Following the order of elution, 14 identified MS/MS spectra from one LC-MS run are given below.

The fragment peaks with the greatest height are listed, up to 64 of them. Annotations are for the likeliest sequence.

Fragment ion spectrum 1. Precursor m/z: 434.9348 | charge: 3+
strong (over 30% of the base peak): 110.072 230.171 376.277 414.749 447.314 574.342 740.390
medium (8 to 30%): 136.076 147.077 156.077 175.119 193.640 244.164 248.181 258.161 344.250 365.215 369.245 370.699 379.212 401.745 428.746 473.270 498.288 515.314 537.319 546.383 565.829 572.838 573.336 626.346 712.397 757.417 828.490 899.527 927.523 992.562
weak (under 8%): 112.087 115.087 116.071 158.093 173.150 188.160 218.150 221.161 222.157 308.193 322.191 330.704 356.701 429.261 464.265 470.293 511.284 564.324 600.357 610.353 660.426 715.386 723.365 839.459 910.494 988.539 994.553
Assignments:
m/z 376.277: y1 +K[+229.1629]
m/z 447.314: y2 +A
m/z 546.383: y3 +V
m/z 660.426: y4 +N
m/z 193.640: b1++ +[+229.1629]-R
m/z 515.314: b2 +E
m/z 258.161: b2++
m/z 322.191: b3++ +Q
m/z 757.417: b4 +N
m/z 379.212: b4++
m/z 428.746: b5++ +V
m/z 927.523: b6 +A
m/z 464.265: b6++
m/z 498.288: b2-NH3
m/z 626.346: b3-NH3
m/z 740.390: b4-NH3
m/z 370.699: b4-NH3++
m/z 839.459: b5-NH3
m/z 910.494: b6-NH3
m/z 899.527: a6
m/z 429.261: prec-NH3+++
m/z 112.087: Imm-R-NH3
m/z 230.171: whole tag
Peptide matches:
1. [+229.1629]-REQNVAK[+229.1629] 99%
Source protein: Sec sixty-one protein homolog (SSH1, P38353)
Protein's organism: Saccharomyces cerevisiae
Stretches of unproven order: none

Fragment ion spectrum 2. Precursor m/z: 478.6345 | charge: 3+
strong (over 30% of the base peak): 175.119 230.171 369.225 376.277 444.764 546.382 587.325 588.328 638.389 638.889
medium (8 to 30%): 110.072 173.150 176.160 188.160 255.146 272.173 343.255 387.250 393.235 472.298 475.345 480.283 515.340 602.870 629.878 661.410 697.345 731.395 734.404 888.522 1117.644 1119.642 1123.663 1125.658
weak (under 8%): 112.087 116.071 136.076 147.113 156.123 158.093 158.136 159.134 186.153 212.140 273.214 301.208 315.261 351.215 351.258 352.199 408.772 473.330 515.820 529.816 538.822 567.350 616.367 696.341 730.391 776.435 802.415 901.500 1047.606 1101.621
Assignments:
m/z 376.277: y1 +K[+229.1629]
m/z 475.345: y2 +V
m/z 546.382: y3 +A
m/z 661.410: y4 +D
m/z 776.435: y5 +D
m/z 567.350: y6++ +K[+229.1629]
m/z 301.208: b1 +[+229.1629]-A
m/z 387.250: b3++ +K[+229.1629]D
m/z 888.522: b4 +D
m/z 444.764: b4++
m/z 480.283: b5++ +A
m/z 529.816: b6++ +V
m/z 273.214: a1
m/z 230.171: whole tag
Peptide matches:
1. [+229.1629]-AK[+229.1629]DDAVK[+229.1629] 99%
Source protein: Dihydrolipoyl dehydrogenase, mitochondrial (LPD1, P09624)
Protein's organism: Saccharomyces cerevisiae
Stretches of unproven order: none

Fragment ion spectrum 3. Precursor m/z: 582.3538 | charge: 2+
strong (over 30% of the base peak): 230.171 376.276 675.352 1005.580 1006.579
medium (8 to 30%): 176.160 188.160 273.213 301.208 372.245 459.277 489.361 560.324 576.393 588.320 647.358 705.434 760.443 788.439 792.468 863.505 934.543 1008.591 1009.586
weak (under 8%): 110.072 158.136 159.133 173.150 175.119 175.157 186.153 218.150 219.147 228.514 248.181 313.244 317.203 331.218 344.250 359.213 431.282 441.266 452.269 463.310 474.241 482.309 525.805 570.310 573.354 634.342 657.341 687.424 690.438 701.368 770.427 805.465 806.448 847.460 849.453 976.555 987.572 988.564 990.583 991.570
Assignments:
m/z 376.276: y1 +K[+229.1629]
m/z 489.361: y2 +I
m/z 576.393: y3 +S
m/z 705.434: y4 +E
m/z 792.468: y5 +S
m/z 863.505: y6 +A
m/z 301.208: b1 +[+229.1629]-A
m/z 372.245: b2 +A
m/z 459.277: b3 +S
m/z 588.320: b4 +E
m/z 675.352: b5 +S
m/z 788.439: b6 +I
m/z 687.424: y4-H2O
m/z 441.266: b3-H2O
m/z 570.310: b4-H2O
m/z 657.341: b5-H2O
m/z 770.427: b6-H2O
m/z 273.213: a1
m/z 344.250: a2
m/z 431.282: a3
m/z 560.324: a4
m/z 647.358: a5
m/z 760.443: a6
m/z 573.354: prec-H2O++
m/z 230.171: whole tag
Peptide matches:
1. [+229.1629]-AASESIK[+229.1629] 99%
Source protein: Potassium-activated aldehyde dehydrogenase, mitochondrial (ALD4, P46367)
Protein's organism: Saccharomyces cerevisiae
Stretches of unproven order: none

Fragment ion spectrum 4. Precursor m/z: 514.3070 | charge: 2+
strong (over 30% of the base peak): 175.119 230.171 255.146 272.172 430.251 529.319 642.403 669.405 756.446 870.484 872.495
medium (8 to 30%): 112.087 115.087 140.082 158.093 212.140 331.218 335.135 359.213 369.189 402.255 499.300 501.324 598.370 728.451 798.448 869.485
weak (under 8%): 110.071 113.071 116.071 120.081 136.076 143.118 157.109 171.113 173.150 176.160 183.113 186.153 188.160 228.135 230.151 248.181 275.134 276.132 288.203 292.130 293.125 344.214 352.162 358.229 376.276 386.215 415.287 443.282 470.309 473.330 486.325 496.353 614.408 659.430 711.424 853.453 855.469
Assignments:
m/z 175.119: y1 +R
m/z 272.172: y2 +P
m/z 386.215: y3 +N
m/z 499.300: y4 +L
m/z 598.370: y5 +V
m/z 669.405: y6 +A
m/z 359.213: b1 +[+229.1629]-E
m/z 430.251: b2 +A
m/z 529.319: b3 +V
m/z 642.403: b4 +L
m/z 756.446: b5 +N
m/z 157.109: y1-H2O
m/z 158.093: y1-NH3
m/z 255.146: y2-NH3
m/z 369.189: y3-NH3
m/z 331.218: a1
m/z 402.255: a2
m/z 501.324: a3
m/z 614.408: a4
m/z 728.451: a5
m/z 143.118: int(AV-CO)
m/z 171.113: int(AV)
m/z 228.135: int(LN)
m/z 112.087: Imm-R-NH3
m/z 230.171: whole tag
Peptide matches:
1. [+229.1629]-EAVLNPR 98%
Source protein: 5'-3' exoribonuclease 1 (XRN1, P22147)
Protein's organism: Saccharomyces cerevisiae
Stretches of unproven order: none

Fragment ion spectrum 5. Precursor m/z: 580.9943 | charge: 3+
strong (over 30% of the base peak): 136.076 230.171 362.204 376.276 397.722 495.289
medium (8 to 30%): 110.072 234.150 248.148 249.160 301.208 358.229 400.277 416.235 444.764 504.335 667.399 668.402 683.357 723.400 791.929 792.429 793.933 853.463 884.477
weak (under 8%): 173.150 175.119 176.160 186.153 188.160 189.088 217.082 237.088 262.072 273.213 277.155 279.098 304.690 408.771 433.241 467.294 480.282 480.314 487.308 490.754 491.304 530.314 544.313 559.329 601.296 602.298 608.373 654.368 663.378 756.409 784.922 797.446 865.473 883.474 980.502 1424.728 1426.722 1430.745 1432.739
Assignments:
m/z 376.276: y1 +K[+229.1629]
m/z 491.304: y2 +D
m/z 654.368: y3 +Y
m/z 853.463: y5 +AQ
m/z 663.378: y7++ +K[+229.1629]D
m/z 301.208: b1 +[+229.1629]-A
m/z 416.235: b2 +D
m/z 444.764: b4++ +K[+229.1629]D
m/z 480.282: b5++ +A
m/z 544.313: b6++ +Q
m/z 683.357: b8++ +YD
m/z 273.213: a1
m/z 136.076: Imm-Y
m/z 230.171: whole tag
Peptide matches:
1. [+229.1629]-ADK[+229.1629]DAQYDK[+229.1629] 99%
Source protein: Homocitrate dehydratase, mitochondrial (ACO2, P39533)
Protein's organism: Saccharomyces cerevisiae
Stretches of unproven order: K3-D4

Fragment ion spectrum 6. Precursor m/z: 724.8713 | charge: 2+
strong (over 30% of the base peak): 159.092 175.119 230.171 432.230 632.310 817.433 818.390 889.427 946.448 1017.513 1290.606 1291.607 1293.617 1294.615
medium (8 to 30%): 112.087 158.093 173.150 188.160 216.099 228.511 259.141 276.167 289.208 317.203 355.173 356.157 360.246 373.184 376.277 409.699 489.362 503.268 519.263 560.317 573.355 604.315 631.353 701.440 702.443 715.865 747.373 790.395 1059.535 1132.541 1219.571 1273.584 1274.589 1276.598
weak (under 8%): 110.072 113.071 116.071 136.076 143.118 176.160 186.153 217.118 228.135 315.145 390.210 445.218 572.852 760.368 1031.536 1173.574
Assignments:
m/z 175.119: y1 +R
m/z 276.167: y2 +T
m/z 390.210: y3 +N
m/z 560.317: y5 +GI
m/z 631.353: y6 +A
m/z 817.433: y7 +W
m/z 1017.513: y9 +AE
m/z 1132.541: y10 +D
m/z 317.203: b1 +[+229.1629]-S
m/z 432.230: b2 +D
m/z 503.268: b3 +A
m/z 632.310: b4 +E
m/z 818.390: b5 +W
m/z 889.427: b6 +A
m/z 946.448: b7 +G
m/z 1059.535: b8 +I
m/z 1173.574: b9 +N
m/z 158.093: y1-NH3
m/z 259.141: y2-NH3
m/z 373.184: y3-NH3
m/z 289.208: a1
m/z 604.315: a4
m/z 790.395: a5
m/z 1031.536: a8
m/z 715.865: prec-H2O++
m/z 216.099: int(NT)
m/z 228.135: int(IN)
m/z 315.145: int(WAG)
m/z 112.087: Imm-R-NH3
m/z 159.092: Imm-W
m/z 230.171: whole tag
Peptide matches:
1. [+229.1629]-SDAEWAGINTR 99%
Source protein: NAD-dependent malic enzyme, mitochondrial (MAE1, P36013)
Protein's organism: Saccharomyces cerevisiae
Stretches of unproven order: none

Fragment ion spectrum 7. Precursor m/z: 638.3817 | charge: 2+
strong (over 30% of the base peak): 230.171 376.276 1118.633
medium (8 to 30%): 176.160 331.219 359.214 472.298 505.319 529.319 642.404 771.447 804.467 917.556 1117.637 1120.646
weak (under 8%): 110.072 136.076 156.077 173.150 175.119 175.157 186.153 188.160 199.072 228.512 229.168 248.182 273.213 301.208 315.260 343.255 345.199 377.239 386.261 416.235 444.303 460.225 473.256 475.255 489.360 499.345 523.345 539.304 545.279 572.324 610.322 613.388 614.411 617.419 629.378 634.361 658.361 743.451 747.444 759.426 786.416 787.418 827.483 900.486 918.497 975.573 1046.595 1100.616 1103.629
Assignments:
m/z 376.276: y1 +K[+229.1629]
m/z 505.319: y2 +E
m/z 634.361: y3 +E
m/z 747.444: y4 +L
m/z 804.467: y5 +G
m/z 917.556: y6 +L
m/z 359.214: b1 +[+229.1629]-E
m/z 472.298: b2 +L
m/z 529.319: b3 +G
m/z 642.404: b4 +L
m/z 771.447: b5 +E
m/z 900.486: b6 +E
m/z 331.219: a1
m/z 444.303: a2
m/z 614.411: a4
m/z 743.451: a5
m/z 629.378: prec-H2O++
m/z 230.171: whole tag
Peptide matches:
1. [+229.1629]-ELGLEEK[+229.1629] 98%
Source protein: Small ribosomal subunit protein mS35 (RSM24, Q03976)
Protein's organism: Saccharomyces cerevisiae
Stretches of unproven order: none

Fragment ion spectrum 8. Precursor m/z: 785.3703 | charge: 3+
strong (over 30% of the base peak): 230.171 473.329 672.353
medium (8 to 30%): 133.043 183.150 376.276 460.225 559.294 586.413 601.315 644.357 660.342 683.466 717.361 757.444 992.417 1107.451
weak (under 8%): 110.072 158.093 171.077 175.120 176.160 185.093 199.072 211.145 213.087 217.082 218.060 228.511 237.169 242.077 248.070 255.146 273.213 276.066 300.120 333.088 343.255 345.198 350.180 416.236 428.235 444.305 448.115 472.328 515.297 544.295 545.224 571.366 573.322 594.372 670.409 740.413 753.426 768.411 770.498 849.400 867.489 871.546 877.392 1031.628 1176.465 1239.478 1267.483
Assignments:
m/z 376.276: y1 +K[+229.1629]
m/z 473.329: y2 +P
m/z 237.169: y2++
m/z 586.413: y3 +I
m/z 683.466: y4 +P
m/z 770.498: y5 +S
m/z 871.546: y6 +T
m/z 345.198: b1 +[+229.1629]-D
m/z 460.225: b2 +D
m/z 559.294: b3 +V
m/z 660.342: b4 +T
m/z 717.361: b5 +G
m/z 877.392: b6 +C[+57.0215]
m/z 992.417: b7 +D
m/z 1107.451: b8 +D
m/z 1267.483: b9 +C[+57.0215]
m/z 849.400: a6
m/z 1239.478: a9
m/z 183.150: int(PI-CO)
m/z 185.093: int(SP)
m/z 199.072: int(SE-H2O)
m/z 211.145: int(PI)
m/z 217.082: int(SE)
m/z 218.060: int(GC[+57.0215])
m/z 248.070: int(C[+57.0215]S)
m/z 276.066: int(C[+57.0215]D)
m/z 333.088: int(GC[+57.0215]D)
m/z 448.115: int(GC[+57.0215]DD)
m/z 133.043: Imm-C(cam)
m/z 230.171: whole tag
Peptide matches:
1. [+229.1629]-DDVTGC[+57.0215]DDC[+57.0215]SETSPIPK[+229.1629] 99%
Source protein: Uncharacterized protein YGR266W (YGR266W, P53326)
Protein's organism: Saccharomyces cerevisiae
Stretches of unproven order: S10-E11

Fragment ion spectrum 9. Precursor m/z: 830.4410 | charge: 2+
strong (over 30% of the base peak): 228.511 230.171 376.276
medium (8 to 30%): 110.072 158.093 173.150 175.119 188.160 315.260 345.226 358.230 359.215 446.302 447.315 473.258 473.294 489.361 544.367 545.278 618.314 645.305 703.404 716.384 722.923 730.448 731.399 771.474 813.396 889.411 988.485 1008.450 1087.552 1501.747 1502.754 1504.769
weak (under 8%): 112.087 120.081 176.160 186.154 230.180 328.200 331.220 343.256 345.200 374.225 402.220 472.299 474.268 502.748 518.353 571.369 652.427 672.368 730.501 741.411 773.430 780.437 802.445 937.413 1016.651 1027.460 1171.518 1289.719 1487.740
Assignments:
m/z 376.276: y1 +K[+229.1629]
m/z 489.361: y2 +L
m/z 652.427: y3 +Y
m/z 358.230: b1 +[+229.1629]-Q
m/z 473.258: b2 +D
m/z 645.305: b4 +GD
m/z 937.413: b6 +EY
m/z 1008.450: b7 +A
m/z 1171.518: b8 +Y
m/z 230.171: whole tag
Peptide matches:
1. [+229.1629]-QDGDEYAYLK[+229.1629] 90%
Source protein: Uncharacterized protein YGR266W (YGR266W, P53326)
Protein's organism: Saccharomyces cerevisiae
Stretches of unproven order: G3-D4, E5-Y6

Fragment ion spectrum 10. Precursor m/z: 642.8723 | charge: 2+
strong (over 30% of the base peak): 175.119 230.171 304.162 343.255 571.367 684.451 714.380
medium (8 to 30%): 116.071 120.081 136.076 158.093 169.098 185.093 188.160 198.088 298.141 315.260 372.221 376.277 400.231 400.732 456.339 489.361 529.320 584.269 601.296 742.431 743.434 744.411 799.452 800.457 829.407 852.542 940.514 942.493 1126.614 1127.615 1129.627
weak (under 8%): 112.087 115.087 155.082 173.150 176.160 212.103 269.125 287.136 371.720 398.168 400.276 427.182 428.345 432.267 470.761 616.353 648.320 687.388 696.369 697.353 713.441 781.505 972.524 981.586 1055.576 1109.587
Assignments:
m/z 175.119: y1 +R
m/z 304.162: y2 +E
m/z 601.296: y5 +PAE
m/z 714.380: y6 +L
m/z 829.407: y7 +D
m/z 942.493: y8 +I
m/z 343.255: b1 +[+229.1629]-L
m/z 456.339: b2 +I
m/z 571.367: b3 +D
m/z 684.451: b4 +L
m/z 781.505: b5 +P
m/z 852.542: b6 +A
m/z 981.586: b7 +E
m/z 158.093: y1-NH3
m/z 287.136: y2-NH3
m/z 584.269: y5-NH3
m/z 696.369: y6-H2O
m/z 697.353: y6-NH3
m/z 315.260: a1
m/z 428.345: a2
m/z 169.098: int(PA)
m/z 298.141: int(PAE)
m/z 427.182: int(PAEE)
m/z 112.087: Imm-R-NH3
m/z 230.171: whole tag
Peptide matches:
1. [+229.1629]-LIDLPAEER 99%
Source protein: 1,3-beta-glucan synthase component GSC2 (GSC2, P40989)
Protein's organism: Saccharomyces cerevisiae
Stretches of unproven order: none

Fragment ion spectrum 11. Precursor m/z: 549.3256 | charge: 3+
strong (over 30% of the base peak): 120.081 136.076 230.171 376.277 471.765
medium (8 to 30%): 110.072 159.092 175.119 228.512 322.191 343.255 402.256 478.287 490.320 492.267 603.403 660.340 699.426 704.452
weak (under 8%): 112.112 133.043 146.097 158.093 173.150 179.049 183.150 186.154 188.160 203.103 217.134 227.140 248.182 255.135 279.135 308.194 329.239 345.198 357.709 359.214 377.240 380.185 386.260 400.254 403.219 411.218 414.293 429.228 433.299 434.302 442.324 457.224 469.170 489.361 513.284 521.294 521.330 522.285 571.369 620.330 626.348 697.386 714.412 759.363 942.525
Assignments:
m/z 376.277: y1 +K[+229.1629]
m/z 490.320: y2 +N
m/z 603.403: y3 +L
m/z 704.452: y4 +T
m/z 322.191: b3++ +[+229.1629]-RQE
m/z 714.412: b4 +A
m/z 357.709: b4++
m/z 942.525: b6 +ID
m/z 471.765: b6++
m/z 522.285: b7++ +T
m/z 626.348: b3-NH3
m/z 697.386: b4-NH3
m/z 513.284: b7-H2O++
m/z 230.171: whole tag
Peptide matches:
1. [+229.1629]-RQEAIDTLNK[+229.1629] 99%
Source protein: 1-acyl-sn-glycerol-3-phosphate acyltransferase (SLC1, P33333)
Protein's organism: Saccharomyces cerevisiae
Stretches of unproven order: R1-E3, I5-D6

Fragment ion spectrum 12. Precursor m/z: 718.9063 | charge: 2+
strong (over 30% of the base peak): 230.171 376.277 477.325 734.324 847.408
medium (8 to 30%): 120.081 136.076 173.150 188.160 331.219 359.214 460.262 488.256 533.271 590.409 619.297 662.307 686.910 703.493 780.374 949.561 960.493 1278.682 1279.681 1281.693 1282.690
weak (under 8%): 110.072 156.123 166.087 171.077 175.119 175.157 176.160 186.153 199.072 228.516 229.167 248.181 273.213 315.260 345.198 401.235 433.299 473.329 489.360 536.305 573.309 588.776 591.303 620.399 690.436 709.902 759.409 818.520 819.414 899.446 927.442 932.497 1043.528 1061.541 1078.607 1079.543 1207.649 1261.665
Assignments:
m/z 376.277: y1 +K[+229.1629]
m/z 477.325: y2 +T
m/z 590.409: y3 +I
m/z 703.493: y4 +L
m/z 818.520: y5 +D
m/z 949.561: y6 +M
m/z 1078.607: y7 +E
m/z 359.214: b1 +[+229.1629]-E
m/z 488.256: b2 +E
m/z 619.297: b3 +M
m/z 734.324: b4 +D
m/z 847.408: b5 +L
m/z 960.493: b6 +I
m/z 1061.541: b7 +T
m/z 1043.528: b7-H2O
m/z 331.219: a1
m/z 460.262: a2
m/z 591.303: a3
m/z 819.414: a5
m/z 932.497: a6
m/z 709.902: prec-H2O++
m/z 230.171: whole tag
Peptide matches:
1. [+229.1629]-EEMDLITK[+229.1629] 99%
Source protein: Obg-like ATPase 1 (OLA1, P38219)
Protein's organism: Saccharomyces cerevisiae
Stretches of unproven order: none

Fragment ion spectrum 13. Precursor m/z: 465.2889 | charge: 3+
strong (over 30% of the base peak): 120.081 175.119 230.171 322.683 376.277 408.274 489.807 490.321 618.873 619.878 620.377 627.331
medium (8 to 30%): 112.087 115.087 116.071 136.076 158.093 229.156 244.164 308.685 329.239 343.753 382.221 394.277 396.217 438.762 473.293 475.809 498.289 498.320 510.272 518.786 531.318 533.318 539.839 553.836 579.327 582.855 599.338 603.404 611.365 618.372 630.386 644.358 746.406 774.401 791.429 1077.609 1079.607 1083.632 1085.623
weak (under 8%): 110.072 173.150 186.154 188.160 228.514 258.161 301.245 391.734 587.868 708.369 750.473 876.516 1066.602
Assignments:
m/z 175.119: y1 +R
m/z 579.327: y4 +YQL
m/z 708.369: y5 +E
m/z 533.318: y6++ +K[+229.1629]
m/z 329.239: b1 +[+229.1629]-V
m/z 343.753: b2++ +K[+229.1629]
m/z 408.274: b3++ +E
m/z 489.807: b4++ +Y
m/z 553.836: b5++ +Q
m/z 158.093: y1-NH3
m/z 301.245: a1
m/z 112.087: Imm-R-NH3
m/z 136.076: Imm-Y
m/z 230.171: whole tag
Peptide matches:
1. [+229.1629]-VK[+229.1629]EYQLR 99%
Stretches of unproven order: none

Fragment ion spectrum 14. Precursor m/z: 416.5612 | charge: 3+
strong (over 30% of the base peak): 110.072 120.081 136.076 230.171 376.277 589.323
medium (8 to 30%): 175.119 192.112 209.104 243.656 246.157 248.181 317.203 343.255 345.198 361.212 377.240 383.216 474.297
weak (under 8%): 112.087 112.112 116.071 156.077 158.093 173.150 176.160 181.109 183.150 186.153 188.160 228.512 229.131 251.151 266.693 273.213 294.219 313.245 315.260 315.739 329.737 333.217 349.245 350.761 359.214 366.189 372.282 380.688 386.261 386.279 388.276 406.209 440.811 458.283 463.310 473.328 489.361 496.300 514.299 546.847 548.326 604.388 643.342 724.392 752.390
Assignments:
m/z 175.119: y1 +R
m/z 246.157: y2 +A
m/z 383.216: y3 +H
m/z 192.112: y3++
m/z 496.300: y4 +L
m/z 361.212: b1 +[+229.1629]-M
m/z 474.297: b2 +I
m/z 589.323: b3 +D
m/z 752.390: b4 +Y
m/z 158.093: y1-NH3
m/z 229.131: y2-NH3
m/z 366.189: y3-NH3
m/z 333.217: a1
m/z 724.392: a4
m/z 181.109: int(HA-CO)
m/z 209.104: int(HA)
m/z 251.151: int(LH)
m/z 110.072: Imm-H
m/z 112.087: Imm-R-NH3
m/z 136.076: Imm-Y
m/z 230.171: whole tag
Peptide matches:
1. [+229.1629]-MIDYLHAR 99%
Source protein: CTP synthase 1 (URA7, P28274)
Protein's organism: Saccharomyces cerevisiae
Stretches of unproven order: none

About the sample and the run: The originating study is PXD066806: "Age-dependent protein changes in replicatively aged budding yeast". Organism of origin: Saccharomyces cerevisiae. The study asks which nuclear proteins change in abundance in the earliest stages of replicative aging in budding yeast. Nuclei from young daughter cells (about 0-2 generations) and moderately aged mother cells (about 6-7 generations) from mini-chemostat aging devices were compared by TMT proteomics, with 5 biological replicates per group multiplexed together. The sample: strain: BY4743 (diploid); material: isolated nuclei. Enzymatic digestion was performed using trypsin. Run on Q Exactive.